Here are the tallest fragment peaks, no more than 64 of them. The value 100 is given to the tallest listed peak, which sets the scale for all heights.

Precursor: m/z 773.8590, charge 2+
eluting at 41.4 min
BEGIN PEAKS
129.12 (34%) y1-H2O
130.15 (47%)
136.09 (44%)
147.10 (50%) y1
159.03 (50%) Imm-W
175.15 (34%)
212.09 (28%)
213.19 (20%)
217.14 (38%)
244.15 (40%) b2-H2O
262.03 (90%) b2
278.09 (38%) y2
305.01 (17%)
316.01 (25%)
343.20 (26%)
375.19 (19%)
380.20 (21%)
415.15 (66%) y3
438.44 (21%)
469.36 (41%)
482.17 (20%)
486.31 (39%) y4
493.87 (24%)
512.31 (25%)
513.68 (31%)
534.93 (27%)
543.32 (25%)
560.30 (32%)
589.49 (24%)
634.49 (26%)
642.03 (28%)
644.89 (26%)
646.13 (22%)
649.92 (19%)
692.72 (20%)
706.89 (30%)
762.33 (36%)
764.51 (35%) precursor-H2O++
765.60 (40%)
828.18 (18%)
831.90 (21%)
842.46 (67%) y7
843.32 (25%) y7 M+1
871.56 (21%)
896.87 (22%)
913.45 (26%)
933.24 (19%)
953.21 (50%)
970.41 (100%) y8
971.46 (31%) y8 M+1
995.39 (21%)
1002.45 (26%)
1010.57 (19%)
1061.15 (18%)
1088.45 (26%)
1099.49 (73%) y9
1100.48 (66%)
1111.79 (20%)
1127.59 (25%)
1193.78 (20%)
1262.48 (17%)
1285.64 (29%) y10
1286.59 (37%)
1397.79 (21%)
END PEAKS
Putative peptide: FNWEQDQIAHMK (confidence 99%)
Modified residues: none
Chemical formula: C69H99N19O20S
Theoretical neutral mass: 1545.7034 Da
Bond coverage: 8 of 11
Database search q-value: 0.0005

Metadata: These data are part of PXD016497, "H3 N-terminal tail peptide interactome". Sample organism: Xenopus laevis. Experimental condition: material: egg extract; extract: biotinylated H3.3 N-terminal tail peptide pull-down, streptavidin beads. Digestion was done with trypsin. For these measurements the instrument was Orbitrap Fusion and fragmentation was done by HCD. MS2 resolution: low (0.5 m/z tolerance).